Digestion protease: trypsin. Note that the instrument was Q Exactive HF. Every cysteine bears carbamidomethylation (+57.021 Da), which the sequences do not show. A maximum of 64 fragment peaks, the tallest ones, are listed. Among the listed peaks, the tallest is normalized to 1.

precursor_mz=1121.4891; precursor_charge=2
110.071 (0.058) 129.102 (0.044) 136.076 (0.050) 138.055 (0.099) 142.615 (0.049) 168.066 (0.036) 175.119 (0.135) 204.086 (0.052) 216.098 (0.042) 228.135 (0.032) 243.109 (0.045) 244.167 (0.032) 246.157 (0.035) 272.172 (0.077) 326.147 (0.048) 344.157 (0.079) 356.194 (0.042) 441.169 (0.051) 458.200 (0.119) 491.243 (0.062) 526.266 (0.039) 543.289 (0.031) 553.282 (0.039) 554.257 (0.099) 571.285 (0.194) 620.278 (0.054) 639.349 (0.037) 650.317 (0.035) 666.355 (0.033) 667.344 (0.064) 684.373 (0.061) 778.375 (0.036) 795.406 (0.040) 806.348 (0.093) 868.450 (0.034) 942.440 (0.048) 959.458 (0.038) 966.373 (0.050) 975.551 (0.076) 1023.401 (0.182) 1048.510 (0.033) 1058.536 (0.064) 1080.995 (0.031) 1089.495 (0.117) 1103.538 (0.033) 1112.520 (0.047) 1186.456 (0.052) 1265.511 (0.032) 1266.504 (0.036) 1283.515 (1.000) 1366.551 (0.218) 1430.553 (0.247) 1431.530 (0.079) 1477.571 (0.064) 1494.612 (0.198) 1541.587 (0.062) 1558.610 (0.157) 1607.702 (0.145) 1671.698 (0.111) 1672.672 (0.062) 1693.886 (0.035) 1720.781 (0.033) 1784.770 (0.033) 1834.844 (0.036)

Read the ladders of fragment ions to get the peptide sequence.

The neutral mass is 2240.964 Da for the 2+ precursor at m/z 1121.4891.

y ions, from the C-terminus, starting at water plus a proton (19.018):
y1 175.119: +156.101 = R
y2 246.157: +71.038 = A
y4 491.243: +245.086 = a gap that could be M + N
y5 620.278: +129.035 = a gap consistent with E
y? 806.348: +186.070 = a gap that could be W, or A + D, or E + G
y? 966.373: +160.025 = C(+57.02)
y? 1023.401: +57.028 = G
y? 1186.456: +163.055 = Y
y? 1283.515: +97.059 = P
y? 1430.553: +147.038 = M(+15.99)
y? 1558.610: +128.057 = Q
y? 1671.698: +113.088 = L/I
y? 1784.770: +113.072 = L/I
What is left from the last y ion to MH+: 457.20 = unidentified residues

Starting from a proton (1.007), the b series reads from the N-terminus:
b2 216.098: +215.091 = a gap that could be N + T, or Q + S
b3 344.157: +128.059 = Q
b4 458.200: +114.043 = N
b5 571.285: +113.085 = L/I
b6 684.373: +113.088 = L/I
b8 959.458: +275.085 = a gap that could be M(+15.99) + Q

Reading, N- to C-terminus: <gap 215.091>QNLLQM(+15.99)PYGC<gap 186.070><gap 129.035><gap 245.086>AR (unresolved stretches are given as masses). L is written for L/I.

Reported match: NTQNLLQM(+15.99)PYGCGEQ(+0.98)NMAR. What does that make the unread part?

NT weighs 215.091, for the gap of 215.091.
GE weighs 186.064, for the gap of 186.070.
Q(+0.98) weighs 129.043, for the gap of 129.035.
NM weighs 245.083, for the gap of 245.086.
The peptide's calculated mass is 2240.961 Da.

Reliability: 0.90
Alternative assignments: NTQNLLQM(+15.99)PYGCGEQN(+0.98)MAR - 0.05
Peak annotations (top candidate): 1283.515 -> y11, 1430.553 -> y12, 1366.551 -> y12-CH4SO, 1494.612 -> y13-CH4SO, 571.285 -> b5, 1023.401 -> y9, 1558.610 -> y13, 1607.702 -> y14-CH4SO, 175.119 -> y1, 458.200 -> b4, 1089.495 -> prec-CH4SO++, 1671.698 -> y14, 554.257 -> b5-NH3, 806.348 -> y7, 344.157 -> b3, 667.344 -> b6-NH3, 1541.587 -> y13-NH3, 491.243 -> y4, 684.373 -> b6, 620.278 -> y5, 1186.456 -> y10, 441.169 -> b4-NH3, 966.373 -> y8, 136.076 -> imm Y, 326.147 -> b3-H2O, 942.440 -> b8-NH3, 243.109 -> int. QN, 356.194 -> int. QNL, 216.098 -> b2, 795.406 -> b7-NH3, 959.458 -> b8, 1266.504 -> y11-H2O 13C, 246.157 -> y2, 1784.770 -> y15, 1720.781 -> y15-CH4SO, 666.355 -> b6-H2O, 228.135 -> int. NL, 1265.511 -> y11-H2O, 543.289 -> a5